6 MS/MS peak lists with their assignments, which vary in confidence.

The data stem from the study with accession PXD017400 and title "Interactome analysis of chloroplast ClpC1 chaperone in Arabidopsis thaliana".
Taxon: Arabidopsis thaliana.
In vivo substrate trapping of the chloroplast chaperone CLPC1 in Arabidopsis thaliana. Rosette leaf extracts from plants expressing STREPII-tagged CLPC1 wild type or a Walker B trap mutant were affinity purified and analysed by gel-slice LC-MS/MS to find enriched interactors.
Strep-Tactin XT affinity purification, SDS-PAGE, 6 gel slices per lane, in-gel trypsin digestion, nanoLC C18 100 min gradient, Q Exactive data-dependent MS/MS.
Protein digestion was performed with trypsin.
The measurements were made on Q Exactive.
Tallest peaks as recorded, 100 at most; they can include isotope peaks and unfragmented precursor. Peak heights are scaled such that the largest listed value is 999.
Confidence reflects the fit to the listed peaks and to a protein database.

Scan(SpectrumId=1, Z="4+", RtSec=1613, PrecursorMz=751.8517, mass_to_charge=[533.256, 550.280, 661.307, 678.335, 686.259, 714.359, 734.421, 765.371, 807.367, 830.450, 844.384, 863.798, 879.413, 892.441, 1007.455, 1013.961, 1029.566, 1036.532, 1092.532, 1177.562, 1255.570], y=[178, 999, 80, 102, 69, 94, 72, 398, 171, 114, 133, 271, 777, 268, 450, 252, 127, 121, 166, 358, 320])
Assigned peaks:
ion	m/z
y4	550.280
y5 +Q	678.335
y6 +S	765.371
y7 +N	879.413
y9 +NV	1092.532
b8	892.441
b11 +GLD	1177.562
b18 2+	1013.961
y4-NH3	533.256
b6-H2O	661.307
Sequence: AVYECLRGGLDFTKDDENVNSQPFMR (probable)
Calculated mass: 3003.3855 Da
Explained intensity: 65%
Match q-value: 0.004
Source protein: Ribulose bisphosphate carboxylase large chain (rbcL, O03042)
Position in protein: 188-213

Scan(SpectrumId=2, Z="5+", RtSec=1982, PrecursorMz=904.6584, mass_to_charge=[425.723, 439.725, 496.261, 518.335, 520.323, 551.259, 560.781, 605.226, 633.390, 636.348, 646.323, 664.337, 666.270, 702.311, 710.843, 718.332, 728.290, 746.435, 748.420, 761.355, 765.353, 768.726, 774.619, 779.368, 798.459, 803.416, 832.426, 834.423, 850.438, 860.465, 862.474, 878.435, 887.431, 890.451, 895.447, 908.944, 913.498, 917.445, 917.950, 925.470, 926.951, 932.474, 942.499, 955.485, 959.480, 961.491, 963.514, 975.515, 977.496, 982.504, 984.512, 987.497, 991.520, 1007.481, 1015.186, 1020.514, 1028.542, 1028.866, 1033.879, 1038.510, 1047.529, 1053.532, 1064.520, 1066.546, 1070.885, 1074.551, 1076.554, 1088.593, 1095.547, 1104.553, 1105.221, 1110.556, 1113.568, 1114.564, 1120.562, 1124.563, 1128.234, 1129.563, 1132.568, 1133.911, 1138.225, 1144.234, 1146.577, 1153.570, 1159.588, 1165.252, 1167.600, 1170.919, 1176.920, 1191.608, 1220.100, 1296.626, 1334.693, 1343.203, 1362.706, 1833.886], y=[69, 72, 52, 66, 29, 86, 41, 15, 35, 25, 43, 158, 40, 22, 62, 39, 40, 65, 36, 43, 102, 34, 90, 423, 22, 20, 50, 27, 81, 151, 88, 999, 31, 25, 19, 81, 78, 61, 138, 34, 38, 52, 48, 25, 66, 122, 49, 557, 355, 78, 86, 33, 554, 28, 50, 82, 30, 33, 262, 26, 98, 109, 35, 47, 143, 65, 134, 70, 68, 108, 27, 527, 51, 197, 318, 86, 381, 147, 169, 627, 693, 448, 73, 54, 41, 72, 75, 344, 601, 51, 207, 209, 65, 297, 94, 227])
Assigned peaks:
ion	m/z
y4	520.323
y5 +I	633.390
y6 +D	748.420
y7 +N	862.474
y8 +D	977.496
y10 +TL	1191.608
y12 +GN	1362.706
y16 2+	917.950
y27 3+	1033.879
y30 3+ +GNE	1133.911
y31 3+ +E	1176.920
b5	551.259
b6 +I	664.337
b7 +D	779.368
b8 +V	878.435
b8 2+	439.725
b9 +L	991.520
b9 2+	496.261
b10 +E	1120.562
b10 2+	560.781
b12 2+ +GN	646.323
b13 2+ +E	710.843
b21 2+	1153.570
b24 2+ +IT(+27.99)H	1343.203
b27 3+ +PNF	1015.186
y8-CH4SO	913.498
y8-H2O	959.480
y14-H2O 2+	803.416
y16-H2O 2+	908.944
b7-H2O	761.355
b11-H2O	1159.588
b24-NH3 2+	1334.693
a6	636.348
a8	850.438
Sequence: LGEHNIDVLEGNEQFINAAKIIT(+27.99)HPNFNGNTLDNDIM(+15.99)LIK (outside chance); or LGEHNIDVLEGNEQFINAAK(+27.99)IITHPNFNGNTLDNDIM(+15.99)LIK (outside chance)

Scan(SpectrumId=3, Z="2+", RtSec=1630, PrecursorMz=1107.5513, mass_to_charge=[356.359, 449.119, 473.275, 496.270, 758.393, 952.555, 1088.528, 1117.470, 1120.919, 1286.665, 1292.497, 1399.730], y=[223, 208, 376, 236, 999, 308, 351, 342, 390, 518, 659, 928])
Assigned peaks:
ion	m/z
y4	473.275
y7 +GPM	758.393
y13	1286.665
y14 +L	1399.730
Sequence: GAAQMDGAILVVSGADGPMPQTK (outside chance)

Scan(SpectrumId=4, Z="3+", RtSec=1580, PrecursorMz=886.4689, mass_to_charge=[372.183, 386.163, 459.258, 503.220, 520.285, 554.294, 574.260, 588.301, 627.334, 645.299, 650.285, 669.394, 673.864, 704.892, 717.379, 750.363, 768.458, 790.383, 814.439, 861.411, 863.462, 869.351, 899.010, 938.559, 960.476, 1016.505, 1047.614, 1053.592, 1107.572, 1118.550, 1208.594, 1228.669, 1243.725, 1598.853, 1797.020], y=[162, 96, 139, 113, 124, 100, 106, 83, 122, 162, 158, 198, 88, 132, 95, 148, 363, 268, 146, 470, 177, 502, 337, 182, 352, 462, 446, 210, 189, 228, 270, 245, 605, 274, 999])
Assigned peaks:
ion	m/z
y5	459.258
y6 +E	588.301
y8 +AM	790.383
y9 +A	861.411
y10 +V	960.476
y12 +SA	1118.550
b6	669.394
b7 +V	768.458
b9 +GI	938.559
b10 +D	1053.592
b14-NH3 2+	704.892
Sequence: VVNEKVVGIDLGTTNSAVAAMEGGKPT (probable)
Calculated mass: 2656.3742 Da
Explained intensity: 30%
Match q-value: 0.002

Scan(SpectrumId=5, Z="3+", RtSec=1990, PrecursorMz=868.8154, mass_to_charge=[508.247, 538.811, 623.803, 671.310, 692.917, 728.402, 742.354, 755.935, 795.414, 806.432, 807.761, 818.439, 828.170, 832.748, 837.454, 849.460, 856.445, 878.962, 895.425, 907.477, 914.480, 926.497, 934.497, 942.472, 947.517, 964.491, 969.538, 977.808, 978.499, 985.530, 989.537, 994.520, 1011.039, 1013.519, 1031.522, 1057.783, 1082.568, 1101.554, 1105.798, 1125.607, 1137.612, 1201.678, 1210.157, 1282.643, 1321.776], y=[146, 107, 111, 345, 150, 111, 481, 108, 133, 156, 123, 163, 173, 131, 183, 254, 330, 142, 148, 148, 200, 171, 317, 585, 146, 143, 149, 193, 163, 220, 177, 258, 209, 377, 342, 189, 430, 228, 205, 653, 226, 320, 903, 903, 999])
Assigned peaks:
ion	m/z
y4	508.247
y5 +Y	671.310
y6 +A	742.354
y8 +SL	942.472
y9 +A	1013.519
y12 +PTA	1282.643
y18 2+	1011.039
y22 2+	1210.157
b12	1321.776
Sequence: IAGLEVLRIINEPTAASLAYGFER via the M+1 peak (probable)
Calculated mass: 2602.4119 Da
Explained intensity: 40%
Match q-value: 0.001

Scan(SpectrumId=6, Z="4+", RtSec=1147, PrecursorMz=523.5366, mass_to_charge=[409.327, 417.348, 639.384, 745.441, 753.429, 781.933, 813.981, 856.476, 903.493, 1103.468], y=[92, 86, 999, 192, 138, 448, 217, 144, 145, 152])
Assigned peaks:
ion	m/z
y11 2+	639.384
y13 2+ +PM	753.429
y14 2+ +G	781.933
y17 2+ +GAD	903.493
Sequence: VVSGADGPMPQTKEHILLAK (uncertain)